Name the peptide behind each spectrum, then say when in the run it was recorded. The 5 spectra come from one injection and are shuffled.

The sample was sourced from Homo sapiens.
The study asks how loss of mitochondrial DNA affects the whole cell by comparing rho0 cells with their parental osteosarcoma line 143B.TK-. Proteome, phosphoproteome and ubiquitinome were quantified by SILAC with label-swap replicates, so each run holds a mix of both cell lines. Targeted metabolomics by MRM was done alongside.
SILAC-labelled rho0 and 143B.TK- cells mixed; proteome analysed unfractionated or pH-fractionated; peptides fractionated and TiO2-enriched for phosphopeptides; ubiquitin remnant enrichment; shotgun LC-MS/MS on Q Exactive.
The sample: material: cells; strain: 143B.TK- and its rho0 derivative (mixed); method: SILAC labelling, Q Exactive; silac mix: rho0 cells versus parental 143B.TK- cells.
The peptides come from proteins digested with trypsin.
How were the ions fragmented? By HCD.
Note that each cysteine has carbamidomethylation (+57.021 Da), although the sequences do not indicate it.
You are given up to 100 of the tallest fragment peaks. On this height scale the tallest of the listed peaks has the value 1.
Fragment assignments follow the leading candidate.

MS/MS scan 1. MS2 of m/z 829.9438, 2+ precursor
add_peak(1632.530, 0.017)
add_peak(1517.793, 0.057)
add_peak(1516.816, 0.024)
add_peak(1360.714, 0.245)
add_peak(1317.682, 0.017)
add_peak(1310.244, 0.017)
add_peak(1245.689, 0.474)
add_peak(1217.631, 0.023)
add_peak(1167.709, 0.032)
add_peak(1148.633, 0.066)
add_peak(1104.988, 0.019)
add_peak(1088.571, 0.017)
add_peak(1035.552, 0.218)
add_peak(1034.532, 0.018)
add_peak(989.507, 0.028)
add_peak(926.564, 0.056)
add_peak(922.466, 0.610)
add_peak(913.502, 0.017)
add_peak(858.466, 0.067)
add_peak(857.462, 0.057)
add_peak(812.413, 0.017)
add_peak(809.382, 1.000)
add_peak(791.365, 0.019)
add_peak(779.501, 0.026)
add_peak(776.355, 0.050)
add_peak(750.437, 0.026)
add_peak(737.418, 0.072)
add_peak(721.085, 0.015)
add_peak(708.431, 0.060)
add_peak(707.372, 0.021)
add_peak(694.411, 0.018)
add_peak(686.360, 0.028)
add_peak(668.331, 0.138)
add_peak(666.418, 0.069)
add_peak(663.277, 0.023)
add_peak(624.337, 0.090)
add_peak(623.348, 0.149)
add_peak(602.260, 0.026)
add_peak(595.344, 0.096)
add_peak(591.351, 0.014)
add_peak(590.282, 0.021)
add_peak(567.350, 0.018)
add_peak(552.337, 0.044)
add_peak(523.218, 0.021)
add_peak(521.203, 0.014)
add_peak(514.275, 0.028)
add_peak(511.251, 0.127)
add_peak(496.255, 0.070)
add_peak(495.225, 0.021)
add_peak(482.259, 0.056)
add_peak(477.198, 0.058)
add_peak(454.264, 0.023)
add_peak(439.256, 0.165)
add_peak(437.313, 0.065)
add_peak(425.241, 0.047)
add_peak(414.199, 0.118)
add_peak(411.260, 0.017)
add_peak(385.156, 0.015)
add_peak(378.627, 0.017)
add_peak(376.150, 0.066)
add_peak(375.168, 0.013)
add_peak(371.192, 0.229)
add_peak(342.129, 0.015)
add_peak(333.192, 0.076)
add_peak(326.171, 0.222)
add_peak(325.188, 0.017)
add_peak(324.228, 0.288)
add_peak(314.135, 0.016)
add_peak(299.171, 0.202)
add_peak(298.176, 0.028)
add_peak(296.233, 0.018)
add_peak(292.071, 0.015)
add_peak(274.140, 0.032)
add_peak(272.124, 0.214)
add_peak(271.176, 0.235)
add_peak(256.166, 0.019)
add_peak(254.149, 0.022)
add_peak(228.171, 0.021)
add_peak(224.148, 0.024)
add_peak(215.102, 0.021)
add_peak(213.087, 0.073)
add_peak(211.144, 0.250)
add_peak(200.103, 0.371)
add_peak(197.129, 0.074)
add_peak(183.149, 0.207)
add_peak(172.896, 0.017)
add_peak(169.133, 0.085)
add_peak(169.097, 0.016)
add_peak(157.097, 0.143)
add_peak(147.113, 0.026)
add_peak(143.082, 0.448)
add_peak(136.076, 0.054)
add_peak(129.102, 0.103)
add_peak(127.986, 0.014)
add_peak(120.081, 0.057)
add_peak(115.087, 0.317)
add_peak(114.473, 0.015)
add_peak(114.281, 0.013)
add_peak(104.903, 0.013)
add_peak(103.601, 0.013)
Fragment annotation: 147.113 (y1), 333.192 (y2), 496.255 (y3), 809.382 (y6), 922.466 (y7), 1035.552 (y8), 1148.633 (y9), 1245.689 (y10), 623.348 (y10^2), 1360.714 (y11), 1516.816 (y13), 143.082 (b1), 200.103 (b2), 299.171 (b3), 414.199 (b4), 511.251 (b5), 624.337 (b6), 737.418 (b7), 129.102 (y1-H2O), 791.365 (y6-H2O), 115.087 (a1), 271.176 (a3), 157.097 (int. GV), 183.149 (int. PL-CO), 211.144 (int. PL), 213.087 (int. DP), 215.102 (int. VD), 272.124 (int. GVD), 314.135 (int. PTD), 324.228 (int. PLI), 326.171 (int. DPL), 425.241 (int. VDPL), 437.313 (int. PLII), 439.256 (int. DPLI), 477.198 (int. PTDY), 663.277 (int. PTDYW), 136.076 (Imm-Y)
Assignment: [+43.0058]-VGVDPLIIPTDYWK, confident
Retention time: 197.1 min

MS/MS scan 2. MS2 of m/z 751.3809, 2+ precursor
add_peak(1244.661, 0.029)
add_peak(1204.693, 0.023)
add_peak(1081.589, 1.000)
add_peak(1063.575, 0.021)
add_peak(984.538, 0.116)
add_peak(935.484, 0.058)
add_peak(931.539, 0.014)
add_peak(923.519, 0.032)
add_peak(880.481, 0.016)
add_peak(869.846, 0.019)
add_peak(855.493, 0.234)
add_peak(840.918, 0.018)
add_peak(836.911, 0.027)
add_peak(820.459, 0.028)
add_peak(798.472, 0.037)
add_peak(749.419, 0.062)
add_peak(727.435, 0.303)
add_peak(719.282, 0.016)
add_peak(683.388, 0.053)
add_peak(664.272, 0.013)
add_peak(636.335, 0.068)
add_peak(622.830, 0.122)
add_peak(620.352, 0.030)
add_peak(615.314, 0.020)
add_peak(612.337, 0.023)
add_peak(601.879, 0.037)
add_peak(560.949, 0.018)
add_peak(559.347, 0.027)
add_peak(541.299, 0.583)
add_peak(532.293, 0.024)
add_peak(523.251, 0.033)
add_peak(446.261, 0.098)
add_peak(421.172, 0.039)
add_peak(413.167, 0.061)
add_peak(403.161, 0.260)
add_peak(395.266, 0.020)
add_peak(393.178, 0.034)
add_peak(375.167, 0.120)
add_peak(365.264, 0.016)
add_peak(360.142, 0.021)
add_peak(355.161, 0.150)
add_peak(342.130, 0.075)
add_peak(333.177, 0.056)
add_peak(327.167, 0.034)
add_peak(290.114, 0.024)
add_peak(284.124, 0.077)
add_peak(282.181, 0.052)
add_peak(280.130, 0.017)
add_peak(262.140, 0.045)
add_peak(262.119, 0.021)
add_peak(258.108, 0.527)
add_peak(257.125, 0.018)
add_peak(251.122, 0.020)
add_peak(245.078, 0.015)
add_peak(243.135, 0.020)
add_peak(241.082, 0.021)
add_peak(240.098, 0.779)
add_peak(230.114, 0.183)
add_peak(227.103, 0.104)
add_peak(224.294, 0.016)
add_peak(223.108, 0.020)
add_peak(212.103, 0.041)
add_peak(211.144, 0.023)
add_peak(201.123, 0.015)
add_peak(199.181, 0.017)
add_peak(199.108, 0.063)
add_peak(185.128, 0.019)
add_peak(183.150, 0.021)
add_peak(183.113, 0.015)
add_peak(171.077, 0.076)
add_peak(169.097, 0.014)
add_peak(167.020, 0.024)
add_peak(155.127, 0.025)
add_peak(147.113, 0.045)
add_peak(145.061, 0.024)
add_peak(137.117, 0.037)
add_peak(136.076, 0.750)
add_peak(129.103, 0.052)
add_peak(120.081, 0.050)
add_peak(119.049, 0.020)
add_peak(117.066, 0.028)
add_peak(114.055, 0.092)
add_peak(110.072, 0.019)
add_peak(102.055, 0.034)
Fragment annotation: 147.113 (y1), 262.140 (y2), 333.177 (y3), 446.261 (y4), 559.347 (y5), 727.435 (y7), 798.472 (y8), 855.493 (y9), 984.538 (y10), 1081.589 (y11), 541.299 (y11^2), 1244.661 (y12), 622.830 (y12^2), 114.055 (b1), 171.077 (b2), 258.108 (b3), 421.172 (b4), 129.103 (y1-H2O), 1063.575 (y11-H2O), 532.293 (y11-H2O^2), 240.098 (b3-H2O), 403.161 (b4-H2O), 230.114 (a3), 393.178 (a4), 117.066 (int. GS-CO), 145.061 (int. GS), 169.097 (int. AP), 185.128 (int. AI), 199.108 (int. PE-CO), 227.103 (int. PE), 282.181 (int. PAI), 284.124 (int. PEG), 355.161 (int. PEGA), 395.266 (int. PAIL), 523.251 (int. PEGAPA), 102.055 (Imm-E), 136.076 (Imm-Y)
Assignment: [+42.0106]-AGSYPEGAPAILADK, confident
Retention time: 152.3 min

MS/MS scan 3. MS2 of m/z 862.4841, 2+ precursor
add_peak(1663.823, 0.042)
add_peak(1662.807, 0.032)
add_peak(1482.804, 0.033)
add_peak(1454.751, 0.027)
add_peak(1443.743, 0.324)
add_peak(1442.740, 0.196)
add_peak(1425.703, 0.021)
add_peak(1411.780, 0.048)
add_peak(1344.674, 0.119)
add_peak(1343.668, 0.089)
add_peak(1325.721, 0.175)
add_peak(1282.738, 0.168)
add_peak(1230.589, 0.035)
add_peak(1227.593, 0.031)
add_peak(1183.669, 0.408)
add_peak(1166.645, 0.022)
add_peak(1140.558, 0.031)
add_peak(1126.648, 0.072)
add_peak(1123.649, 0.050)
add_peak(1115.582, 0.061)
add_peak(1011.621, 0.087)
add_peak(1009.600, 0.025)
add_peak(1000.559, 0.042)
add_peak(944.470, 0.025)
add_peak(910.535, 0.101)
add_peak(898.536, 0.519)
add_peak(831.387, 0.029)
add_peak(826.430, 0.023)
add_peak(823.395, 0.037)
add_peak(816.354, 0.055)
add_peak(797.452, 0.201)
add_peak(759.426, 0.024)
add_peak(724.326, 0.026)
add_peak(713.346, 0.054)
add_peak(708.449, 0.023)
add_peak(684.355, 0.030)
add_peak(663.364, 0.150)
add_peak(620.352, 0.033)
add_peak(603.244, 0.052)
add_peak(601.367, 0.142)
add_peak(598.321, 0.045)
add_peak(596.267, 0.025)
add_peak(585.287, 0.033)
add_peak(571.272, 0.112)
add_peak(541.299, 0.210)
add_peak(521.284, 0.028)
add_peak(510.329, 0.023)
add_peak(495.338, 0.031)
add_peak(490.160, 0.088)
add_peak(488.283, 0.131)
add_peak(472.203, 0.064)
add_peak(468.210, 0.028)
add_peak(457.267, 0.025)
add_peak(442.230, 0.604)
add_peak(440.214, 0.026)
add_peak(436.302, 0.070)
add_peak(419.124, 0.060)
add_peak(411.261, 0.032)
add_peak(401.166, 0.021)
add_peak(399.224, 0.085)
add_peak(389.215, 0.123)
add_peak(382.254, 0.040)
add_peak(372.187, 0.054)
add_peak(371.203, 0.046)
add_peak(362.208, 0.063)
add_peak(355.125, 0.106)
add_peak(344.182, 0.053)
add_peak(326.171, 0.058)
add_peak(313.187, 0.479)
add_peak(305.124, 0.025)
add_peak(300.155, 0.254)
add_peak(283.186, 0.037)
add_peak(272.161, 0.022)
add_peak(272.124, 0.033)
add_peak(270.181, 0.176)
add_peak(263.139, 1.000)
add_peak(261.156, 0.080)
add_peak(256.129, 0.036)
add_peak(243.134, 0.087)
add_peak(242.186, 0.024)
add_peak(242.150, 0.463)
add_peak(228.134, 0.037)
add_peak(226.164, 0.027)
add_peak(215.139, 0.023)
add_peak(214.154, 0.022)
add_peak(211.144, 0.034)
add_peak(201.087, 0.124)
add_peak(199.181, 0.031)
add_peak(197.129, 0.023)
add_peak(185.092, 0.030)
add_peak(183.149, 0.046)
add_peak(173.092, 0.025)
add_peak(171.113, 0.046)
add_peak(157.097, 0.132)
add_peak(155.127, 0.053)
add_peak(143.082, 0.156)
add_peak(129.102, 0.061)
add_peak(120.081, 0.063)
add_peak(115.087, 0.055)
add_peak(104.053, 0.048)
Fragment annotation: 261.156 (y2), 389.215 (y3), 488.283 (y4), 601.367 (y5), 898.536 (y8), 1011.621 (y9), 1126.648 (y10), 1183.669 (y11), 1282.738 (y12), 1411.780 (y13), 1482.804 (y14), 143.082 (b1), 242.150 (b2), 313.187 (b3), 442.230 (b4), 541.299 (b5), 598.321 (b6), 713.346 (b7), 826.430 (b8), 129.102 (y1-H2O), 371.203 (y3-H2O), 372.187 (y3-NH3), 1166.645 (y11-NH3), 115.087 (a1), 214.154 (a2), 157.097 (int. VG), 171.113 (int. VA), 173.092 (int. AE-CO), 183.149 (int. IP-CO), 201.087 (int. AE), 211.144 (int. IP), 228.134 (int. VQ), 272.124 (int. VGD), 300.155 (int. VAE), 326.171 (int. DIP), 399.224 (int. VAEV), 401.166 (int. EVGD), 411.261 (int. IPTV), 510.329 (int. PTVLV)
Assignment: [+43.0058]-VVAEVGDIPTVLVQNK, confident
Retention time: 191.2 min

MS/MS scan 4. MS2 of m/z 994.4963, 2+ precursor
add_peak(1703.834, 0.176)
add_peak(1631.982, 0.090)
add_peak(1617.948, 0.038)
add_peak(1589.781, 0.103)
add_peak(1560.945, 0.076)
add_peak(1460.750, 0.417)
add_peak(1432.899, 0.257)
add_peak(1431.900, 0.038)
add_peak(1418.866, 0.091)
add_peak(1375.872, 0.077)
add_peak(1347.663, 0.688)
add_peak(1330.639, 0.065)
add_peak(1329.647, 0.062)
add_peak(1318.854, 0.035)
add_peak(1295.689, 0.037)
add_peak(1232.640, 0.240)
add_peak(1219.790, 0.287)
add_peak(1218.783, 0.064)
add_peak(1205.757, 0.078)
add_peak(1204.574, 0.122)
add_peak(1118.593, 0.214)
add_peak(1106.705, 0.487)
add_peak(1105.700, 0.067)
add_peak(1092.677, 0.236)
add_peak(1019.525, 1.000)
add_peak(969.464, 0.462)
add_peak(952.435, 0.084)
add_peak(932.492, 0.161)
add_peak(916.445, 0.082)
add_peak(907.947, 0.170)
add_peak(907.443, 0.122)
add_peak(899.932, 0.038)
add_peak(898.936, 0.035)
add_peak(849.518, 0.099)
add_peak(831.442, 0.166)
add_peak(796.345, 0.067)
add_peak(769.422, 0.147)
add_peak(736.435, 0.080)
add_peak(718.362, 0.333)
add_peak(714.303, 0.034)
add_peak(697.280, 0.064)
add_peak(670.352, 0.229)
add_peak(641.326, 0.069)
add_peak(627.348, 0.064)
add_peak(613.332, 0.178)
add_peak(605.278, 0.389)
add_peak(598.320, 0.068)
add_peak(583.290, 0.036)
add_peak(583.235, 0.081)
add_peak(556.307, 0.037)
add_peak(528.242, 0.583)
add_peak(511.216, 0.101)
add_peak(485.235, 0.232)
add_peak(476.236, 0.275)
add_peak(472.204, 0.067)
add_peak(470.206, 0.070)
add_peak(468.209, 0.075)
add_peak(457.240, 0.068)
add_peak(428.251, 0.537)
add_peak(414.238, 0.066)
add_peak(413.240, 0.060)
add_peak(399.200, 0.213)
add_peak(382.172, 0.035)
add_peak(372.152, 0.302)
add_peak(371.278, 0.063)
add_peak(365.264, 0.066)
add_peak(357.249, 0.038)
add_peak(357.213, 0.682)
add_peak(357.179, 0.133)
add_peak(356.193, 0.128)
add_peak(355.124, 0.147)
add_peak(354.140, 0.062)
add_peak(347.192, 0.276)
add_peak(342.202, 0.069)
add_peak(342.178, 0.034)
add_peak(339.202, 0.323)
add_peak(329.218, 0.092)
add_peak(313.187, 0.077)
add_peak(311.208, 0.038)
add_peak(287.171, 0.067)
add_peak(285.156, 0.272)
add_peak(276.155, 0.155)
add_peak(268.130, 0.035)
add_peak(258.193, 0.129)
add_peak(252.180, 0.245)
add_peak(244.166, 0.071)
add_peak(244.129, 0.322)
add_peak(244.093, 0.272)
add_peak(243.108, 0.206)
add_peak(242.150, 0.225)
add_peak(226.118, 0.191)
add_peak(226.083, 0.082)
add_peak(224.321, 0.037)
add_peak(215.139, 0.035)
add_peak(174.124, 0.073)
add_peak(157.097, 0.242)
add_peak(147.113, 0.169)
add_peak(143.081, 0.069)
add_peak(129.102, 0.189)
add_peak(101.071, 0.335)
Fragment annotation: 147.113 (y1), 276.155 (y2), 347.192 (y3), 476.236 (y4), 605.278 (y5), 718.362 (y6), 831.442 (y7), 932.492 (y8), 1019.525 (y9), 1118.593 (y10), 1232.640 (y11), 1347.663 (y12), 1460.750 (y13), 1589.781 (y14), 1703.834 (y15), 916.445 (y16^2), 157.097 (b1), 285.156 (b2), 399.200 (b3), 528.242 (b4), 641.326 (b5), 969.464 (b8), 1329.647 (y12-H2O), 1330.639 (y12-NH3), 907.443 (y16-H2O^2), 268.130 (b2-NH3), 382.172 (b3-NH3), 511.216 (b4-NH3), 952.435 (b8-NH3), 129.102 (a1), 613.332 (a5), 215.139 (int. TL), 226.083 (int. NE-H2O), 243.108 (int. QN), 244.093 (int. NE), 354.140 (int. QNE-H2O), 357.179 (int. NEL), 372.152 (int. QNE), 472.204 (int. NELD), 485.235 (int. QNEL), 101.071 (Imm-Q), 907.947 (y16-H2O^2+i)
Assignment: [+43.0058]-LQNELDNVSTLLEEAEK, confident
Retention time: 198.9 min

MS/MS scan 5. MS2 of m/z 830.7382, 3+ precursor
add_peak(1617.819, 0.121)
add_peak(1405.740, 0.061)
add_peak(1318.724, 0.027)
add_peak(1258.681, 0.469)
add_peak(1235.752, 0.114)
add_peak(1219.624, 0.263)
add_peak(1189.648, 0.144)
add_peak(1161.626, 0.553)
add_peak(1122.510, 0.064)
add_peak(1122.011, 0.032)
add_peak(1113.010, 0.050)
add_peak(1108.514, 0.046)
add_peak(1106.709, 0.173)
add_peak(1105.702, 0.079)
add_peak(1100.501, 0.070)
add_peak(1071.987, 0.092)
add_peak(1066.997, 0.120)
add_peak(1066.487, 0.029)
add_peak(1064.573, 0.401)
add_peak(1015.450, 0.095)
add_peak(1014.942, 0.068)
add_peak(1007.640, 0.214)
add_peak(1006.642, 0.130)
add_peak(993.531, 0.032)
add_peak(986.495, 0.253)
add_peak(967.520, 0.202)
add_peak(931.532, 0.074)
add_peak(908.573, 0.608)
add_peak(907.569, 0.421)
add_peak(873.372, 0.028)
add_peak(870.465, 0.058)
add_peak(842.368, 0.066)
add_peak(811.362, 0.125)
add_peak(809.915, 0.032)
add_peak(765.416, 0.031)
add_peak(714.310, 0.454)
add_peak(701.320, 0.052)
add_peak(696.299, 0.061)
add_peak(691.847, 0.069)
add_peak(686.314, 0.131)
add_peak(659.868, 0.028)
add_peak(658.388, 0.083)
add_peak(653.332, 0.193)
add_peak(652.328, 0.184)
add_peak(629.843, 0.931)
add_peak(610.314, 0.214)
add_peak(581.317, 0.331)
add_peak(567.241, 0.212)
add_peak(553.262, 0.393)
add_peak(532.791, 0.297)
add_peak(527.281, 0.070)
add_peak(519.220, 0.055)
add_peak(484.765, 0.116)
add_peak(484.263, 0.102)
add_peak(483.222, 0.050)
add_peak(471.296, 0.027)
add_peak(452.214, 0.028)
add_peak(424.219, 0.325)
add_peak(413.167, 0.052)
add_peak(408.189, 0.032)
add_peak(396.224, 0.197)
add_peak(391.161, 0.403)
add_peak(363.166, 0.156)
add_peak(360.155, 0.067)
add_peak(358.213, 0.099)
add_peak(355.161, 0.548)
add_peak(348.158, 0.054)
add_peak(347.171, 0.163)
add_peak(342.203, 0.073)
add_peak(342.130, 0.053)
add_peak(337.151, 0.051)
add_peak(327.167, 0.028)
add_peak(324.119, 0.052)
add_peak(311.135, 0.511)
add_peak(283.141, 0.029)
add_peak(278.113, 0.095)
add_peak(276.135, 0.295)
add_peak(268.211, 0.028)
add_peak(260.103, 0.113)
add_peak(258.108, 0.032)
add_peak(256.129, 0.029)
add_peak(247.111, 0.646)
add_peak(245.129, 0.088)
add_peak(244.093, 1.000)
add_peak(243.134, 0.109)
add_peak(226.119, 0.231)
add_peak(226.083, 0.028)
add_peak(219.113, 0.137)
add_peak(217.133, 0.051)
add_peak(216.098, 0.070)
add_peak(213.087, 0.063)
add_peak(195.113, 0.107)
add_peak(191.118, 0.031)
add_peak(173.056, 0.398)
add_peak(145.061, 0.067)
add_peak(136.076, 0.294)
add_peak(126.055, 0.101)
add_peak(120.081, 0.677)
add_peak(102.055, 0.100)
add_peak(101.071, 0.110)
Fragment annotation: 658.388 (y5), 870.465 (y7), 967.520 (y8), 484.263 (y8^2), 1064.573 (y9), 532.791 (y9^2), 1161.626 (y10), 581.317 (y10^2), 1258.681 (y11), 629.843 (y11^2), 1405.740 (y12), 1617.819 (y14), 986.495 (y17^2), 173.056 (b1), 244.093 (b2), 391.161 (b3), 519.220 (b4), 873.372 (b7), 226.083 (b2-H2O), 145.061 (a1), 216.098 (a2), 363.166 (a3), 324.119 (int. EPD-H2O), 337.151 (int. PQE-H2O), 342.130 (int. EPD), 347.171 (int. AFQ), 355.161 (int. PQE), 360.155 (int. PDF), 452.214 (int. PQEP), 483.222 (int. QPQE), 567.241 (int. PQEPD), 714.310 (int. PQEPDF), 101.071 (Imm-Q), 102.055 (Imm-E), 120.081 (Imm-F), 484.765 (y8^2+i)
Assignment: [+43.0058]-EAFQPQEPDFPPPPPDLEQLR, confident
Retention time: 184.3 min